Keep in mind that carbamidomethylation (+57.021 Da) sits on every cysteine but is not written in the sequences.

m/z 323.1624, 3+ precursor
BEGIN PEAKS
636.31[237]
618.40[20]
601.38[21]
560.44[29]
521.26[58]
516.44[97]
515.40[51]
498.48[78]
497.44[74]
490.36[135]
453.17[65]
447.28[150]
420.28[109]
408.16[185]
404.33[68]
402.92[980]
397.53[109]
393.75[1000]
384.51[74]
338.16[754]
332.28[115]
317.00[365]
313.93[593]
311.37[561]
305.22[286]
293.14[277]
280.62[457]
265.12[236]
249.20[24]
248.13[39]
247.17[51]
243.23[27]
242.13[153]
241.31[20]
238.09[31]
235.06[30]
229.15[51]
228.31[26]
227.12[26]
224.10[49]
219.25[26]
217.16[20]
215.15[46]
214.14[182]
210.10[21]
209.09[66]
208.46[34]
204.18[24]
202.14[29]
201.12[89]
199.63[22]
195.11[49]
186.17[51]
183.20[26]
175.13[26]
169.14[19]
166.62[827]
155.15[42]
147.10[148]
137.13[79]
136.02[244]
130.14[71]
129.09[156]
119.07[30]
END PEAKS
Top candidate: YEDLDGKK - 99%
Molecular formula: C42H66N10O16
Protein: Phosphoglycerate kinase (pgk, A6QF82)
Protein's organism: Staphylococcus aureus
Neutral mass: 966.465 Da
Order taken from the database: G6-K7
Ions assigned:
| m/z | ion |
|---|---|
| 129.09 | y1-H2O+ |
| 136.02 | imm(Y) |
| 147.10 | y1+ |
| 166.62 | y3++ |
| 265.12 | a2+ |
| 280.62 | y5++ |
| 293.14 | b2+ |
| 332.28 | y3+ |
| 338.16 | y6++ |
| 402.92 | y7++ |
| 408.16 | b3+ |
| 447.28 | y4+ |
| 521.26 | b4+ |
| 560.44 | y5+ |
| 636.31 | b5+ |

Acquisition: The sample originates from Staphylococcus aureus subsp. aureus str. Newman. Cleaved with trypsin. The fragment scans are low resolution (about ±0.5 m/z).